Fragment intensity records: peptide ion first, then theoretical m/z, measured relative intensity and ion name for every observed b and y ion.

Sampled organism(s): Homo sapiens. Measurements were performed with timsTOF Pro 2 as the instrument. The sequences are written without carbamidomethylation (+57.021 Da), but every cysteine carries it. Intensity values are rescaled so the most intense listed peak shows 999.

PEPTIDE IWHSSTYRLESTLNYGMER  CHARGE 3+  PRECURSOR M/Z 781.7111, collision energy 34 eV
300.171  618 b2
437.230  999 b3
524.262  480 b4
572.799  884 b9^2
611.294  381 b5
637.320  587 b10^2
655.287  397 y5
680.836  968 b11^2
712.341  381 b6
769.330  343 y6
882.414  69 y7
910.436  694 y15^2
953.952  823 y16^2
954.966  884 b16^2
983.461  175 y8
1020.486  686 b17^2
1022.481  496 y17^2
1070.494  297 y9
1115.521  160 y18^2

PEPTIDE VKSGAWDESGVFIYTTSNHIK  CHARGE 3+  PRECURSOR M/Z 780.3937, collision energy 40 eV
397.256  999 y3
400.717  557 y7^2
482.248  480 y8^2
509.235  524 b10^2
511.299  306 y4
538.790  994 y9^2
558.770  382 b11^2
598.331  524 y5
612.325  508 y10^2
629.341  328 b6
632.304  748 b12^2
688.846  426 b13^2
699.378  464 y6
744.367  748 b7
800.426  431 y7
820.901  317 b15^2
873.410  349 b8
960.442  131 b9
963.489  977 y8
984.479  644 y17^2
1017.464  404 b10
1056.505  224 y19^2
1076.573  622 y9
1097.034  415 b20^2
1116.532  388 b11
1120.553  246 y20^2
1223.642  410 y10
1263.600  508 b12
1376.684  295 b13
1379.732  268 y12

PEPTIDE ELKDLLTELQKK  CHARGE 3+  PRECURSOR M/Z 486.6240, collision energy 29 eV
275.208  415 y2
373.724  628 y6^2
403.266  302 y3
486.256  641 b4
516.350  823 y4
544.322  502 y9^2
599.340  565 b5
608.369  352 y10^2
645.393  936 y5
656.380  226 b11^2
712.424  145 b6
746.441  999 y6
859.525  289 y7
942.514  415 b8
972.609  327 y8
1087.636  459 y9

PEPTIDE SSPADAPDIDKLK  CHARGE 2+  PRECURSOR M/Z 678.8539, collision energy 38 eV
458.188  999 b5
529.225  304 b6
828.483  608 y7
899.520  724 y8
1014.547  796 y9
1085.584  550 y10
1182.636  782 y11

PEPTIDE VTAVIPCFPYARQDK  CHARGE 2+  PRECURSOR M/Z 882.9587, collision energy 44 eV
371.229  622 b4
484.313  565 b5
617.337  500 y5
780.400  565 y6
877.453  304 y7
888.465  275 b8
985.518  999 b9
1024.521  478 y8
1148.581  253 b10
1184.552  261 y9
1281.604  861 y10
1394.688  138 y11
1493.757  159 y12

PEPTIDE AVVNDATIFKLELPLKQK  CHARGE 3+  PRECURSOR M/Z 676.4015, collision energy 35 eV
275.171  224 y2
307.205  493 y5^2
403.266  465 y3
516.350  547 y4
530.295  415 b10^2
570.288  205 b6
613.403  278 y5
622.392  406 y10^2
678.934  543 y11^2
726.487  228 y6
729.458  306 y12^2
764.977  274 y13^2
822.490  310 y14^2
855.530  370 y7
879.512  999 y15^2
929.046  401 y16^2
968.614  251 y8
978.580  214 y17^2
1096.709  324 y9
1243.777  274 y10
1301.710  292 b12
1356.861  41 y11

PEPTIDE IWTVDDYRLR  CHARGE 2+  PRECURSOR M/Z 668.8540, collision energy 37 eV
300.171  534 b2
401.218  387 b3
500.287  380 b4
607.367  999 y4
722.394  627 y5
730.341  380 b6
837.421  472 y6
936.490  170 y7
1037.537  403 y8